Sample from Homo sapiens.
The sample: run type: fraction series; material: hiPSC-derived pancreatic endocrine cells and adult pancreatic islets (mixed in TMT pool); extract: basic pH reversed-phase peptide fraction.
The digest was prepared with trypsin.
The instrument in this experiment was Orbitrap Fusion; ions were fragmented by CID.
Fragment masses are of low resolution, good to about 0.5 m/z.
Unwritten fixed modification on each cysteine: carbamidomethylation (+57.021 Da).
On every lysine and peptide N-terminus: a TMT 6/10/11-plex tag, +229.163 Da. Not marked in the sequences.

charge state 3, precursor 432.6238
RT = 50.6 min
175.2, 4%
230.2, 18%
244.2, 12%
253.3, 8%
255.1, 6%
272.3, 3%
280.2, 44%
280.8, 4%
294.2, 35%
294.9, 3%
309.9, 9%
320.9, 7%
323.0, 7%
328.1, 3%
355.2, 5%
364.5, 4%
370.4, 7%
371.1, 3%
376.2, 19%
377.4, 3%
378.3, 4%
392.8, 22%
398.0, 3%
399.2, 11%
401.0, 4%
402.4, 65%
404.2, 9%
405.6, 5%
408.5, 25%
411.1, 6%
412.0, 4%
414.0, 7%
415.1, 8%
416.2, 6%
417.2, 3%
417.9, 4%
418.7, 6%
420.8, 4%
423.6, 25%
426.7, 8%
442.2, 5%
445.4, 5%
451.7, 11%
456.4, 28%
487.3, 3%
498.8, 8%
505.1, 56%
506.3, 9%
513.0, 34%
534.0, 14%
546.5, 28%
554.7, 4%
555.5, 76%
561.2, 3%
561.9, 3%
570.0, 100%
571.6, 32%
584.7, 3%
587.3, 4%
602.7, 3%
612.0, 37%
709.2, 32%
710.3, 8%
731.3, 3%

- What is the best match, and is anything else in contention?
  KPVQLPR [0.95]

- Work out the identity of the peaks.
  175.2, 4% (none)
230.2, 18% (none)
244.2, 12% (none)
253.3, 8% (none)
255.1, 6% (none)
272.3, 3% (none)
280.2, 44% (none)
280.8, 4% (none)
294.2, 35% (b1²⁺)
294.9, 3% (none)
309.9, 9% (none)
320.9, 7% (none)
323.0, 7% (none)
328.1, 3% (none)
355.2, 5% (none)
364.5, 4% (none)
370.4, 7% (none)
371.1, 3% (none)
376.2, 19% (none)
377.4, 3% (none)
378.3, 4% (none)
392.8, 22% (none)
398.0, 3% (none)
399.2, 11% (none)
401.0, 4% (none)
402.4, 65% (none)
404.2, 9% (none)
405.6, 5% (none)
408.5, 25% (none)
411.1, 6% (none)
412.0, 4% (none)
414.0, 7% (none)
415.1, 8% (none)
416.2, 6% (none)
417.2, 3% (none)
417.9, 4% (none)
418.7, 6% (none)
420.8, 4% (none)
423.6, 25% (none)
426.7, 8% (parent-H2O³⁺)
442.2, 5% (none)
445.4, 5% (none)
451.7, 11% (none)
456.4, 28% (b4²⁺)
487.3, 3% (none)
498.8, 8% (none)
505.1, 56% (none)
506.3, 9% (none)
513.0, 34% (y4 or b5²⁺)
534.0, 14% (none)
546.5, 28% (none)
554.7, 4% (none)
555.5, 76% (none)
561.2, 3% (none)
561.9, 3% (none)
570.0, 100% (none)
571.6, 32% (none)
584.7, 3% (none)
587.3, 4% (b1)
602.7, 3% (none)
612.0, 37% (y5)
709.2, 32% (y6)
710.3, 8% (y6 13C)
731.3, 3% (none)

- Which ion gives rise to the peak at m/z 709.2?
  Peak m/z 709.2 -> y6: the last 6 residues (PVQLPR), charge 1+.